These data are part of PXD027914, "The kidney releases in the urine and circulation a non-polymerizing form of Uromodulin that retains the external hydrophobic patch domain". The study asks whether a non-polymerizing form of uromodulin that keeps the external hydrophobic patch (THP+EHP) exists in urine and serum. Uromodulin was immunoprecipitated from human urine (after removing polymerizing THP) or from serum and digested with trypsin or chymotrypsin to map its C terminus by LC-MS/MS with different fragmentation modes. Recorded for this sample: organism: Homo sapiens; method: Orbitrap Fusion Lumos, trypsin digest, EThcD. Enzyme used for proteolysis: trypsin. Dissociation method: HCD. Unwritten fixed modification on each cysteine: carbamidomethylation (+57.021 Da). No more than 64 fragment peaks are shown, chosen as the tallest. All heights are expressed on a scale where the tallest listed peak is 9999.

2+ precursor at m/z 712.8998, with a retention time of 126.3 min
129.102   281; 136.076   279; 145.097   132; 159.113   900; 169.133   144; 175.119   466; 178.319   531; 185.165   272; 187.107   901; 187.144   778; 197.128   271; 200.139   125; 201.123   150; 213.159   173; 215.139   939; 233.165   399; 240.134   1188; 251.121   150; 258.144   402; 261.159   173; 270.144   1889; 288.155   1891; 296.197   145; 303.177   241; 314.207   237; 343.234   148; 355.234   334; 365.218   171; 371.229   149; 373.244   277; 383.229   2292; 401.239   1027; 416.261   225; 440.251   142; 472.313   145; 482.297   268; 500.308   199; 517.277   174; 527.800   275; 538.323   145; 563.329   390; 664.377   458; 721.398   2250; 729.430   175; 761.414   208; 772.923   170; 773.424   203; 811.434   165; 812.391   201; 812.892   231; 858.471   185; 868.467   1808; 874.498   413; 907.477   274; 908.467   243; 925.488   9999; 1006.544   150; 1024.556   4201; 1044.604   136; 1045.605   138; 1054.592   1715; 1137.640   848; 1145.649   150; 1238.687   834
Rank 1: SVTLVGFGTFLQR
Est. probability: 75%
Other candidates: SVTLVGFGTFIQR (20%)
Peak labels (top candidate): a2 159.113, y1 175.119, int(LV-CO) 185.165, b2 187.107, int(TL-CO) 187.144, int(TL-H2O) 197.128, int(VT) 201.123, int(LV) 213.159, int(TL) 215.139, int(FL-CO) 233.165, int(FL) 261.159, b3-H2O 270.144, b3 288.155, int(VTL-H2O) 296.197, y2 303.177, int(VTL) 314.207, int(TLVG) 371.229, a4 373.244, b4-H2O 383.229, b4 401.239, y3 416.261, a5 472.313, b5-H2O 482.297, b5 500.308, y4 563.329, y5 664.377, y6 721.398, b8 761.414, y7 868.467, y8-H2O 907.477, y8-NH3 908.467, y8 925.488, y9-H2O 1006.544, y9 1024.556, y10 1137.640, y11 1238.687